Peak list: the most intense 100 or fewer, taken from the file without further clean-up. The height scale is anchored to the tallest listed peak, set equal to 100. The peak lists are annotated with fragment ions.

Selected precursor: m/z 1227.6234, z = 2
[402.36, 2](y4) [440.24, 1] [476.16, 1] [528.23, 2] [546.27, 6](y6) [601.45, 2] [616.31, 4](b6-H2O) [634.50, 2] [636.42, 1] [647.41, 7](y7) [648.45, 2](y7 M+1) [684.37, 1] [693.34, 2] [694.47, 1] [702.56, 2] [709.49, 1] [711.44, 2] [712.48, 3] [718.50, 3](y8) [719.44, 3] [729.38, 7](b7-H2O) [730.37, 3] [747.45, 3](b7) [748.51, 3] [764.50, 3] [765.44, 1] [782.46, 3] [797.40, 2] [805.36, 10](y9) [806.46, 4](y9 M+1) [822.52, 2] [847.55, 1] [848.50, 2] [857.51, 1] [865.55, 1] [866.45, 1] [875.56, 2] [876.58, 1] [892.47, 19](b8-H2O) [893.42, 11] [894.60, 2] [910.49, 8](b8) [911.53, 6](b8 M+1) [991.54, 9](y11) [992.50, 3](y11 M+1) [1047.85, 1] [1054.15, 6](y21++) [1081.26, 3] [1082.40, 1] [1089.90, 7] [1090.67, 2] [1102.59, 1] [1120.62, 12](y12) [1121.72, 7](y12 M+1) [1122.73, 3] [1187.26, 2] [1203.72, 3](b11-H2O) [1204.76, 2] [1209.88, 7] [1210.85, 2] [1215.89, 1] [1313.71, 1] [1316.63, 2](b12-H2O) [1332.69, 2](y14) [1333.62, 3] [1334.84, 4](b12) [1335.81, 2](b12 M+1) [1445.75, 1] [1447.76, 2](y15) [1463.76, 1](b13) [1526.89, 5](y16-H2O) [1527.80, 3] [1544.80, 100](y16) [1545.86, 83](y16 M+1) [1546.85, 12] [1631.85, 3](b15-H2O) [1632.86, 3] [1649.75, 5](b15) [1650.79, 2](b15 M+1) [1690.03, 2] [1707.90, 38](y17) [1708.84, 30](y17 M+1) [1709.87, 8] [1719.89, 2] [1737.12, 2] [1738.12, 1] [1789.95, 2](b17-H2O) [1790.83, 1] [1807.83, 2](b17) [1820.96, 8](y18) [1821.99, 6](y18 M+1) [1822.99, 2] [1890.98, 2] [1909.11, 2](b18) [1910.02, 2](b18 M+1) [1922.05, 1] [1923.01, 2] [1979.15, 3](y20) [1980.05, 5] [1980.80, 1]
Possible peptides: {"YLAQGTLYPDVIESVSATGSPSAK": "99%"}
Molecular formula: C109H172N26O38 | Theoretical neutral mass: 2453.2326 Da | Precursor error: -0.1 ppm | Bonds covered: 14 of 23 | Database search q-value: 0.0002 | Residues whose order the peaks leave open: Y1-A3, G5-T6, V11-I12, S14-V15, G19-S20, P21-K24

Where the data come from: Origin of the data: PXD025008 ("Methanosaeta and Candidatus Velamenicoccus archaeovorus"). Sample conditions: run type: fraction series; organism: Methanosaeta and Candidatus Velamenicoccus archaeovorus (enrichment culture); material: cells; medium: methanogenic medium with limonene as carbon source; extract: 10 000 S pellet (10kS cells); fraction: gel slice 02. Enzyme used for proteolysis: trypsin. Recorded with CID fragmentation (instrument: LTQ Orbitrap Velos). Fragment masses are of low resolution, good to about 0.5 m/z.